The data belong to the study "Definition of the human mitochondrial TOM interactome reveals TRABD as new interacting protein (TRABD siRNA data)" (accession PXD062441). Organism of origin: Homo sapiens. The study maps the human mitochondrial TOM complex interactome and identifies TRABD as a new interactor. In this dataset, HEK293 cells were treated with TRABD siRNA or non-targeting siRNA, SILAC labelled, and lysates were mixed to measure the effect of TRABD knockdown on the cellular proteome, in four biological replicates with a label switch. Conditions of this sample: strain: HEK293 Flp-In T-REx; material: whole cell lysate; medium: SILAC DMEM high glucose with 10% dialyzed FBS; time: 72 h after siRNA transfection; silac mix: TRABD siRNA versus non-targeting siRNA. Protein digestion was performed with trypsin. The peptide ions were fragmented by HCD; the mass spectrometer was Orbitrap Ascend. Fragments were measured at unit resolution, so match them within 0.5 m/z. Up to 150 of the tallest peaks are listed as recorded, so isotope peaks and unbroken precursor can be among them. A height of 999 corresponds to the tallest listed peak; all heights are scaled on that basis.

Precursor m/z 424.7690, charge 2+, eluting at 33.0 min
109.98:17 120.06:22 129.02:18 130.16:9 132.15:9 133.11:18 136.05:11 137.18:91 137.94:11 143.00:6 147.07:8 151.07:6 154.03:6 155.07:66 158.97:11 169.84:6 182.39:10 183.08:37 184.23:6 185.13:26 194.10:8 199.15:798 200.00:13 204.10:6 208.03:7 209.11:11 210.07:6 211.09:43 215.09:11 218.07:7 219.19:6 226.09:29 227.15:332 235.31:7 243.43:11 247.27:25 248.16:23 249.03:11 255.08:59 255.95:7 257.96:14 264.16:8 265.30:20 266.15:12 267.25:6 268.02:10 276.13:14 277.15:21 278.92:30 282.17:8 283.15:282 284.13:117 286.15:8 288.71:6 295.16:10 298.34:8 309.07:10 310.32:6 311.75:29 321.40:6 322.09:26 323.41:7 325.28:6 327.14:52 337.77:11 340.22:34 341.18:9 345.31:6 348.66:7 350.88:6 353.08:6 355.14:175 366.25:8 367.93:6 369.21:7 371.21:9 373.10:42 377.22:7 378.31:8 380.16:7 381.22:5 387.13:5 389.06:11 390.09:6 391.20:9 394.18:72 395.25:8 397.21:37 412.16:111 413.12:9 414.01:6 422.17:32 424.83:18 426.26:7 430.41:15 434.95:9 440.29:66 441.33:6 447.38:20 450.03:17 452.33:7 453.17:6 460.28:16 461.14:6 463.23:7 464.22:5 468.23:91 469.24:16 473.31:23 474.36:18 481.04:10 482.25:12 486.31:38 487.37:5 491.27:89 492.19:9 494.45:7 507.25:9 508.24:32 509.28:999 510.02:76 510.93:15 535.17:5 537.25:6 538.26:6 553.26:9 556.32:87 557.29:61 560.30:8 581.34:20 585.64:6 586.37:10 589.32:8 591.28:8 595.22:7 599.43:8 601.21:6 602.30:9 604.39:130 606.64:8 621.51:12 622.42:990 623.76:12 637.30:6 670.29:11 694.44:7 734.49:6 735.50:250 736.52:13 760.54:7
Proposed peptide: IILPEGAK[Label:13C(6)15N(2)]
Assignment confidence: very strong
Formula: C33[13C]6H69N7[15N]2O11 | Monoisotopic mass: 847.5259 Da | Precursor error: -2.8 ppm | Protein: Dolichyl-diphosphooligosaccharide--protein glycosyltransferase subunit 1 (RPN1, P04843) | Protein positions: 372-379 | Residues the ladder does not order: none
Marked peaks: 509.28 -> y(5) | 622.42 -> y(6) | 199.15 -> a(2) | 227.15 -> b(2) | 283.15 -> y(3) | 735.50 -> y(7) | 604.39 -> y(6)-H2O | 412.16 -> y(4) | 137.18 -> y(1)-H2O | 491.27 -> y(5)-H2O | 394.18 -> y(4)-H2O | 155.07 -> y(1) | 255.08 -> y(5)++ | 340.22 -> b(3) | 226.09 -> y(2) | 311.75 -> y(6)++ | 736.52 -> y(7) M+1 | 492.19 -> y(5)-H2O M+1 | 413.12 -> y(4) M+1 | 395.25 -> y(4)-H2O M+1